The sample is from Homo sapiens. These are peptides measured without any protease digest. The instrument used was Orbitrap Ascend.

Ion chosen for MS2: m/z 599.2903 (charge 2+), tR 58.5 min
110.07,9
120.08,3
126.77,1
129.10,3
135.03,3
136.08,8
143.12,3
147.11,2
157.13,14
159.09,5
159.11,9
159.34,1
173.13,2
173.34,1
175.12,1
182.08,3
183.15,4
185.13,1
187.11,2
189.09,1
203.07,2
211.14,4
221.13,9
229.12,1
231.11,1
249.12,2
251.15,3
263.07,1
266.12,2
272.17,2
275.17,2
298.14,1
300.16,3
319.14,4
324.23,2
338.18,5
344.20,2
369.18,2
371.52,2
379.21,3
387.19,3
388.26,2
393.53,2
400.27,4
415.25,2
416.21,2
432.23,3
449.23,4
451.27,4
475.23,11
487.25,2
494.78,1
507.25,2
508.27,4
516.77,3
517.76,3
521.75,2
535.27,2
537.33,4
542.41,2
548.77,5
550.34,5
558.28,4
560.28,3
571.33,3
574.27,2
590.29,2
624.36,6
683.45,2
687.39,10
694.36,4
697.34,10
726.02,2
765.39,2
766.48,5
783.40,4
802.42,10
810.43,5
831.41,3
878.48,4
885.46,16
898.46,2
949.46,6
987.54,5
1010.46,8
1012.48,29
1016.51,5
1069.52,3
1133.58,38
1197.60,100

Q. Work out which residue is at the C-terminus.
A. Y (tyrosine).

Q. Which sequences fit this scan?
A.
1) TFM[Oxidation]DHVLRY (99%)

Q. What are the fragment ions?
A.
- Imm-H, 110.07
- Imm-F, 120.08
- Imm-Y, 136.08
- y1, 182.08
- a2, 221.13
- b2-H2O, 231.11
- b2, 249.12
- y2, 338.18
- y5^2+, 344.20
- y3, 451.27
- y7^2+, 475.23
- y8-CH4SO^2+, 516.77
- y8^2+, 548.77
- y4, 550.34
- precursor-H2O^2+, 590.29
- y5, 687.39
- y6, 802.42
- y7-CH4SO, 885.46
- y7, 949.46
Probably co-isolated: AIDSIHQLHY/2 at m/z 598.81, with b2 185.13, b3 300.16, y2 319.14, b4 387.19, y3 432.23, y4 560.28, y5 697.34, b7 765.39, y6 810.43, b8 878.48, y8 1012.48